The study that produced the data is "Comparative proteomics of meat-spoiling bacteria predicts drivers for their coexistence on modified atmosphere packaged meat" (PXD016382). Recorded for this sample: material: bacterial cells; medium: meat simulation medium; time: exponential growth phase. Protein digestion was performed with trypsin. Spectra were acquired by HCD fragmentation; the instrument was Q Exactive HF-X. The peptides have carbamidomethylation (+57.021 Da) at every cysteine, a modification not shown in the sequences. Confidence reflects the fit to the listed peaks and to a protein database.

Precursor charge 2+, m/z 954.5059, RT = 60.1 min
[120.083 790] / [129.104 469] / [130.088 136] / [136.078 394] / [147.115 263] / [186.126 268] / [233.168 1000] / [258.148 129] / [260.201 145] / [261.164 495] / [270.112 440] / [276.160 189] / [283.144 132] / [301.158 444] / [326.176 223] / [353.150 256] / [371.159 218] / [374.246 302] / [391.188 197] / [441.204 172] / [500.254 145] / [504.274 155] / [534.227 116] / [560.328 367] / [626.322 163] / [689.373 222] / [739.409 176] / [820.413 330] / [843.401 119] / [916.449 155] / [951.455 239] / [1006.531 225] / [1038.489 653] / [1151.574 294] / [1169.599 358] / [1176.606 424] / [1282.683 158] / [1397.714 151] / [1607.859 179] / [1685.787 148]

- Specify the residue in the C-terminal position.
  Residue: lysine (K).

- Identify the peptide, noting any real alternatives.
  #1 GKDPLDIYFNQLLDEK (confidence 99%)

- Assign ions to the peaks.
  - 120.08: Imm-F
- 129.10: y1-H2O
- 301.16: b3
- 136.08: Imm-Y
- 1169.60: y9
- 186.13: b2
- 147.12: y1
- 1006.53: y8
- 326.18: internal DPL
- 391.19: y3
- 276.16: y2
- 1607.86: y13
- 739.41: b7
- 441.20: internal DPLD
- 626.32: b6
- 1282.68: y10
- 504.27: y4
- 1397.71: y11
- 130.09: y1-NH3
- 283.14: b3-H2O
- 258.15: y2-H2O

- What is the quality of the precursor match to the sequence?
  The calculated value is m/z 954.4911, and the resulting error is +15.5 ppm.

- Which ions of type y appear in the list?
  y1, y2, y3, y4, y8, y9, y10, y11 and y13.

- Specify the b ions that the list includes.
  b2, b3, b6 and b7.

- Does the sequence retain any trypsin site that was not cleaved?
  The enzyme failed to cut after K2, giving a count of 1.